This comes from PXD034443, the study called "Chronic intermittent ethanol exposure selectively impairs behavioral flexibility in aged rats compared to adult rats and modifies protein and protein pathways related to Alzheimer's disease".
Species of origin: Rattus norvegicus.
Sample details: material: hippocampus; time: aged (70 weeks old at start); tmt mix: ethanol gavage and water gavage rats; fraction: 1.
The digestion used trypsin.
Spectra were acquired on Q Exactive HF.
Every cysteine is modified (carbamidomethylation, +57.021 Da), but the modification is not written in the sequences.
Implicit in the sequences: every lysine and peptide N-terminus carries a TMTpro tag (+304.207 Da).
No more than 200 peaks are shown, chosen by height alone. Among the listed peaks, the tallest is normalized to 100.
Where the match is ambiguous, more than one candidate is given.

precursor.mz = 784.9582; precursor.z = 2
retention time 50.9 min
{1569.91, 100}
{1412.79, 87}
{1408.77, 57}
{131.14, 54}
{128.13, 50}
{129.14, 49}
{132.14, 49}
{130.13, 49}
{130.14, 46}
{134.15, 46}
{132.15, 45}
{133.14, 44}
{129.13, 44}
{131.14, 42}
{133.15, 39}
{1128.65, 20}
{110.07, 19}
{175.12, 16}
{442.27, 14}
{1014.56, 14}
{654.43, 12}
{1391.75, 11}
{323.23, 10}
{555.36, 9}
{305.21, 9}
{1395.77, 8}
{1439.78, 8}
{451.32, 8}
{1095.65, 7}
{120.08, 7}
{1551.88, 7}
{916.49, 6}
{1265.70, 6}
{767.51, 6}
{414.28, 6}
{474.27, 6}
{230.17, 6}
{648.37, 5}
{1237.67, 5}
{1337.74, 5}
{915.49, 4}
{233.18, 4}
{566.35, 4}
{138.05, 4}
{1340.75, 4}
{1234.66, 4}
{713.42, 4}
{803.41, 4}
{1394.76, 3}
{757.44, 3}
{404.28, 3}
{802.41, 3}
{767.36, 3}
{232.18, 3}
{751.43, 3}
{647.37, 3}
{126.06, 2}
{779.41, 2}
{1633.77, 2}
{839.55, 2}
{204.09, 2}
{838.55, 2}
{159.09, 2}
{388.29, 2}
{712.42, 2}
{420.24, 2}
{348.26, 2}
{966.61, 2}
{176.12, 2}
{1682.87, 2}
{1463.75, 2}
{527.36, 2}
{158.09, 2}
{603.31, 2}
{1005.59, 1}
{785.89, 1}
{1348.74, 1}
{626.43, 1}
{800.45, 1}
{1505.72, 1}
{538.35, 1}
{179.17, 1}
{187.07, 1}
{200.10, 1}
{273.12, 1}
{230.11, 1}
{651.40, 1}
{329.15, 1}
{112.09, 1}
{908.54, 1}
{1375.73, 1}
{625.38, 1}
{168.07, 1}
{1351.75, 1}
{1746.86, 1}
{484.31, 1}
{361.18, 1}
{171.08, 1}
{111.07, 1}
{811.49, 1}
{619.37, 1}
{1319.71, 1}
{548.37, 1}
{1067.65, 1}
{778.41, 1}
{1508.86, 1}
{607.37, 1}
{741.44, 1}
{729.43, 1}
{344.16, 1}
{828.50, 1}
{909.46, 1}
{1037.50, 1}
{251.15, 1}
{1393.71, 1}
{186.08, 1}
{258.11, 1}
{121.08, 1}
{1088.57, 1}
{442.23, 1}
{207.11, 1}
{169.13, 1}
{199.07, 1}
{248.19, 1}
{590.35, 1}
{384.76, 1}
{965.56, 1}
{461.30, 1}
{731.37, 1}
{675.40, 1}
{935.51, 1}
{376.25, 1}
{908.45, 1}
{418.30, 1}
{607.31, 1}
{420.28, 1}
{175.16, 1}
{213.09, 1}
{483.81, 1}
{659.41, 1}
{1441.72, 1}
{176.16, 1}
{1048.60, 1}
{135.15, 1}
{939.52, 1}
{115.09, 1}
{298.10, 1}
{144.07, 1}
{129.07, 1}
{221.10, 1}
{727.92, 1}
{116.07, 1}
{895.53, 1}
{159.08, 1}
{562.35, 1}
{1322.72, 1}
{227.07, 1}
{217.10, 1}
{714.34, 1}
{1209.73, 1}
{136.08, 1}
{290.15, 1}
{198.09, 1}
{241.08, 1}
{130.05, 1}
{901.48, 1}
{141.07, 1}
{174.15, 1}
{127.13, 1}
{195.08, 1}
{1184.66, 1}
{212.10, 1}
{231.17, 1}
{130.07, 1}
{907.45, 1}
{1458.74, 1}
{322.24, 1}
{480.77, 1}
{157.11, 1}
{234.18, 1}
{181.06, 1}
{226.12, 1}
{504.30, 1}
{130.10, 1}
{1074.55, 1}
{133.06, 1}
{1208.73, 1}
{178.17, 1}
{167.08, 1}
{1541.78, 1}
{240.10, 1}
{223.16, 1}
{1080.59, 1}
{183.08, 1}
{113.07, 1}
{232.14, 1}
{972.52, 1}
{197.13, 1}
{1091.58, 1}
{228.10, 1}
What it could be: {"HLVIAQELADR": "99%"}
Modifications: only the fixed ones | Molecular formula: C63[13C]7H118N18[15N]2O20 | Calculated monoisotopic mass: 1567.9007 Da | Share of listed intensity explained: 58% | From protein: G-protein-signaling modulator 1 (Gpsm1, Q9R080) | Location: 312-322 | Taxon: Rattus norvegicus
Fragment matches: 131.14 is tag reporter; 128.13 is tag reporter; 129.14 is tag reporter; 132.14 is tag reporter; 130.13 is tag reporter; 130.14 is tag reporter; 134.15 is tag reporter; 132.15 is tag reporter; 133.14 is tag reporter; 129.13 is tag reporter; 131.14 is tag reporter; 133.15 is tag reporter; 110.07 is H immonium; 175.12 is y(1); 442.27 is b(1); 1014.56 is y(9); 654.43 is b(3); 555.36 is b(2); 305.21 is cleaved tag; 1095.65 is b(7); 767.51 is b(4); 414.28 is a(1); 474.27 is y(4); 915.49 is y(8); 802.41 is y(7); 838.55 is b(5); 966.61 is b(6); 176.12 is y(1) isotope; 527.36 is a(2); 158.09 is y(1)-NH3; 603.31 is y(5); 626.43 is a(3); 273.12 is y(2)-NH3; 329.15 is int AQE; 112.09 is R-NH3 immonium; 361.18 is y(3); 111.07 is H immonium isotope; 1067.65 is a(7); 344.16 is y(3)-NH3; 442.23 is int IAQE; 731.37 is y(6); 483.81 is b(6)^2; 135.15 is tag reporter; 714.34 is y(6)-NH3; 1209.73 is b(8) isotope; 290.15 is y(2); 127.13 is tag reporter; 157.11 is y(1)-H2O; 1208.73 is b(8)